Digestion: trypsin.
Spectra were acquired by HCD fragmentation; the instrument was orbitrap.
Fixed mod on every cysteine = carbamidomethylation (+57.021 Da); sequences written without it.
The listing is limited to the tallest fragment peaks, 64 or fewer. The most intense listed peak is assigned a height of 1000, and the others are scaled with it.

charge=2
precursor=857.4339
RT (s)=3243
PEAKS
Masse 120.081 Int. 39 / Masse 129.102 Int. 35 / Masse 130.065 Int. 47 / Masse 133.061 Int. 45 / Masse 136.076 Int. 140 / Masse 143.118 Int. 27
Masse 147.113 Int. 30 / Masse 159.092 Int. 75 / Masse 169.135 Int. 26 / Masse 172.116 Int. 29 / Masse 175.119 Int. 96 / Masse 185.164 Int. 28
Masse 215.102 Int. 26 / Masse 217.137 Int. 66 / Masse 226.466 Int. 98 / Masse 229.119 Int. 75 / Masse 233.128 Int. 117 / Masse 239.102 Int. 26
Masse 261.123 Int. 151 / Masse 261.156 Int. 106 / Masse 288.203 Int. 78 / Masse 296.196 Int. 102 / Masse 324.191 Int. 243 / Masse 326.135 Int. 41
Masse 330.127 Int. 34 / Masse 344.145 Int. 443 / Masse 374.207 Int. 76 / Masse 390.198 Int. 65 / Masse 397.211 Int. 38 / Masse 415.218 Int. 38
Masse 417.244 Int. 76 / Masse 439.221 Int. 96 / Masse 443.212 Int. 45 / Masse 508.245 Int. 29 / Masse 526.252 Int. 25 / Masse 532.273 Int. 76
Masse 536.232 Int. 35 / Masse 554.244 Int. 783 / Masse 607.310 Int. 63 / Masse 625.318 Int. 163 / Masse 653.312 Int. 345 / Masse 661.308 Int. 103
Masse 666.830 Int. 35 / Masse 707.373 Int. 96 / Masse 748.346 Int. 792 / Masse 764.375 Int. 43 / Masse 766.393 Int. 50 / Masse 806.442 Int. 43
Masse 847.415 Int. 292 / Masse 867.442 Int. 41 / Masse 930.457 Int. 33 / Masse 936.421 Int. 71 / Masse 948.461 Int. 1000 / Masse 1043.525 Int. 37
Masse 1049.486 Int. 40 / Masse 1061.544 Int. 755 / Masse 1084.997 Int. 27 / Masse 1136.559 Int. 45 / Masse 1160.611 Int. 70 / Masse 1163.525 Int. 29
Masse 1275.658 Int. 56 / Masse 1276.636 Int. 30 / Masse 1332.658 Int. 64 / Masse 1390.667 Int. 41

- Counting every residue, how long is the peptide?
  The peptide has 15 residues.

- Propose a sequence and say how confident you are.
  [-17.0265]-QVIDDVITVSEDEIR
Certainty: almost certain

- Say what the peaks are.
  y1	175.119
y2	288.203
y3	417.244
y4	532.273
y5	661.308
y6	748.346
y7	847.415
y8	948.461
y9	1061.544
y10	1160.611
y12	1390.667
b3	324.191
b4	439.221
b5	554.244
b6	653.312
b7	766.393
b8	867.442
y8-H2O	930.457
y9-H2O	1043.525
b5-H2O	536.232
a3	296.196
a5	526.252
a6	625.318
int(DV)	215.102
int(ID)	229.119
int(DDV)	330.127
int(IDD)	344.145
int(VIDD)	443.212